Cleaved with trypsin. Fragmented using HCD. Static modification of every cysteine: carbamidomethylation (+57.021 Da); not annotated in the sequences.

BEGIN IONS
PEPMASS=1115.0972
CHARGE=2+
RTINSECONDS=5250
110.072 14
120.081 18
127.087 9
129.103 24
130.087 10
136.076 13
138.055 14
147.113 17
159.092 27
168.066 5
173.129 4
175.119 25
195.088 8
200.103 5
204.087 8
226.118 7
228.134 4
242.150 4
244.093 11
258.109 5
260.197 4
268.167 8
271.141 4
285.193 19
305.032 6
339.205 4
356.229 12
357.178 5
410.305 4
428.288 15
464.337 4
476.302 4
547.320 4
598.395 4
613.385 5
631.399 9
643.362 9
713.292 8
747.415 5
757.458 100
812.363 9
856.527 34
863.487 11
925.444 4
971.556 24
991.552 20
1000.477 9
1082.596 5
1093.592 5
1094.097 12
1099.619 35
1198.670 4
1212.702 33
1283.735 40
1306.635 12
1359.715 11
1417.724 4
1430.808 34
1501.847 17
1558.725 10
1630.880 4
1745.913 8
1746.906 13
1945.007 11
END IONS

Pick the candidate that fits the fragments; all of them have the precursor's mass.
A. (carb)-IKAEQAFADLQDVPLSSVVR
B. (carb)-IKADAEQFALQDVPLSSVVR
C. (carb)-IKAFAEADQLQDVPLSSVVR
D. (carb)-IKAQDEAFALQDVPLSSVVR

The peptide is (carb)-IKAQDEAFALQDVPLSSVVR (D). Matched b and y ions: 10 for A, 12 for B, 10 for C and 15 for D.

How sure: 0.98
Interpreted peaks: y1 (175.119), y5 (547.320), y7 (757.458), y8 (856.527), y9 (971.556), y10 (1099.619), y11 (1212.702), y12 (1283.735), y13 (1430.808), y14 (1501.847), y15 (1630.880), y16 (1745.913), y18 (1945.007), b2 (285.193), b3 (356.229), y10-NH3 (1082.596), b2-NH3 (268.167), b3-NH3 (339.205), b9-NH3 (1000.477), a1 (129.103), internal AQ (200.103), internal LQ (242.150), internal QD (244.093), internal LQD (357.178), immonium F (120.081), y16 isotope (1746.906)